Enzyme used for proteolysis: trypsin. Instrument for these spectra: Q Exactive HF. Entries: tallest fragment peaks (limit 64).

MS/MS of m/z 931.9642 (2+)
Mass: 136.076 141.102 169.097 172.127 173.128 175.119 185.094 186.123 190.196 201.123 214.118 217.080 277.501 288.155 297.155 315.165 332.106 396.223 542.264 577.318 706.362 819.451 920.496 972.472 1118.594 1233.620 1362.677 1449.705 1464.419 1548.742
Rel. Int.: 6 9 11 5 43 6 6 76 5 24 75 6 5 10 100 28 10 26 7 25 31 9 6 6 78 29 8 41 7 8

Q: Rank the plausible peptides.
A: NVTVSEDPTTIETTEVK (prob. 99%)

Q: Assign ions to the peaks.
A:
y5	577.318
y6	706.362
y7	819.451
y8	920.496
y10	1118.594
y11	1233.620
y12	1362.677
y13	1449.705
b2	214.118
b3	315.165
b3-H2O	297.155
b4-H2O	396.223
a2	186.123
internal-VT-CO	173.128
internal-VT	201.123
internal-SE	217.080
internal-TVS	288.155
internal-SED	332.106

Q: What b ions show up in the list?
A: b2 and b3.